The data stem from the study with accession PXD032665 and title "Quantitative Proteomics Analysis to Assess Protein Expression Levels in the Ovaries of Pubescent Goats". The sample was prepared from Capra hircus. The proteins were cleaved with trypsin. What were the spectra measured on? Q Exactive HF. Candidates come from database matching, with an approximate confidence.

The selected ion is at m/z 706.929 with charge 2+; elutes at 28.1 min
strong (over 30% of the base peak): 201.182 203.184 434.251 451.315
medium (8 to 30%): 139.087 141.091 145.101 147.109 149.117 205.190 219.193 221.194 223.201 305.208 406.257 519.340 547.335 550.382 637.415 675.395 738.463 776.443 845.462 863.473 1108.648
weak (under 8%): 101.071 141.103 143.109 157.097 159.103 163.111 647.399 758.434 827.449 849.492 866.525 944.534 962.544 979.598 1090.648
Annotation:
y(1) 451.315
y(2) 550.382
y(3) 637.415
y(4) 738.463
y(5) 866.525
y(6) 979.598
b(1) 434.251
b(2) 547.335
b(3) 675.395
b(4) 776.443
b(5) 863.473
b(6) 962.544
y(5)-NH3 849.492
b(4)-H2O 758.434
b(5)-H2O 845.462
b(6)-H2O 944.534
a(1) 406.257
a(2) 519.340
a(3) 647.399
immonium Q 101.071
cleaved tag 305.208
Best hit: [+304.2054]-EIQTSVK[+304.2054]
How sure: almost certain, 99%
Modifications: an iTRAQ 8-plex tag on the N-terminus and an iTRAQ 8-plex tag on K7 | Chemical formula: C48[13C]14H109N15[15N]2O19 | Theoretical neutral mass: 1411.8496 Da | Neutral mass: 1411.843 Da